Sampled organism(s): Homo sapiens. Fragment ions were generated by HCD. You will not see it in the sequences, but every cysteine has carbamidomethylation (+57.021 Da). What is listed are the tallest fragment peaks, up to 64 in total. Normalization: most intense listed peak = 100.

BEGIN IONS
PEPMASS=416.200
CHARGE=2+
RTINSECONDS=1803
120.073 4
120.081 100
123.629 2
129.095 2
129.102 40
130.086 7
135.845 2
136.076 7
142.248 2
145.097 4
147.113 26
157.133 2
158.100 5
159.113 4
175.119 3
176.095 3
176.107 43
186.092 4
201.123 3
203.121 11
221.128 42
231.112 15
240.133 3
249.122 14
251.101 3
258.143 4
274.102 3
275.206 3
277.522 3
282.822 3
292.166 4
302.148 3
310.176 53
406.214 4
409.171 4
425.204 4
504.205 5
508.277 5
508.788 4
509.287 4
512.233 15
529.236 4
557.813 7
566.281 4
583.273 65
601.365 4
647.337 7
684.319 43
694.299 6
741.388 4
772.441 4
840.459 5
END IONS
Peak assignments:
147.113 y1 +K
310.176 y2 +Y
425.204 y3 +D
512.233 y4 +S
583.273 y5 +A
684.319 y6 +T
249.122 b2 +FT
129.102 y1-H2O
130.086 y1-NH3
231.112 b2-H2O
302.148 b3-H2O
504.205 b5-H2O
221.128 a2
292.166 a3
274.102 int ASD
120.081 immonium F
136.076 immonium Y
Top candidate: FTASDYK
Confidence: confident
Next best: none found
Chemical formula: C38H54N8O13 | Protein's organism: Homo sapiens | Observed mass: 830.385 Da | Order taken from the database: none